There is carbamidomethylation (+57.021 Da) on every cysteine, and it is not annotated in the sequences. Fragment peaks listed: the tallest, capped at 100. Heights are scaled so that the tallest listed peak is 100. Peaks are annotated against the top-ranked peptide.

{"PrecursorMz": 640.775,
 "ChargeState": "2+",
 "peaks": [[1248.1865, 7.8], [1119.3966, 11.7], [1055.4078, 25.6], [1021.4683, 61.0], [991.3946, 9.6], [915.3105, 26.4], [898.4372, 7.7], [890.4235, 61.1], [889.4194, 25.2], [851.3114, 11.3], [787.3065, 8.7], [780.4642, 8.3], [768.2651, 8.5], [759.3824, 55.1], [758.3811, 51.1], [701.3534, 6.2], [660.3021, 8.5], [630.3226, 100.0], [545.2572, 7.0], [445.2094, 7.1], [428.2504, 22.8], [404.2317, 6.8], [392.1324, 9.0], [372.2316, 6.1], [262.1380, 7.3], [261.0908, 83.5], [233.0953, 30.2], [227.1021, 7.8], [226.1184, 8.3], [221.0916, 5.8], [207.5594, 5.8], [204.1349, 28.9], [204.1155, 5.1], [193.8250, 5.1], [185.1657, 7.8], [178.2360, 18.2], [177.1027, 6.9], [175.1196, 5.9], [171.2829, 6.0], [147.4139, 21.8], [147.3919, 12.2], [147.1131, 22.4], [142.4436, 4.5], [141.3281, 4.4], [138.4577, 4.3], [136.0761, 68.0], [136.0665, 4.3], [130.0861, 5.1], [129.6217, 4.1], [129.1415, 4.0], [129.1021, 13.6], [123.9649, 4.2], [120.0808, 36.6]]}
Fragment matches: 175.1196: y1 +R | 630.3226: y6 | 701.3534: y7 +A | 758.3811: y8 +G | 889.4194: y9 +M | 261.0908: b2 +ME | 392.1324: b3 +M | 233.0953: a2 | 226.1184: GAP internal
Ranked matches: {"MEMMGAPEAGTR": "99%"}
Modified residues: none | Intensity explained: 32% | Bonds covered: 6 of 11 | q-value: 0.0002 | Protein match: Tetratricopeptide repeat protein 14 homolog isoform X1 (LOC113501474, A0A7E5WCR3) | Residues: 543-554 | Measured neutral mass: 1279.535 Da | Order not shown by the fragments: M1-E2, P7-T11

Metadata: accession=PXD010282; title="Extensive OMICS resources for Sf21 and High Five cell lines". The study's record names Spodoptera frugiperda and Trichoplusia ni. Digested with trypsin. Peaks come from MaxQuant's processed lists, in which most multiply charged fragments are given as 1+.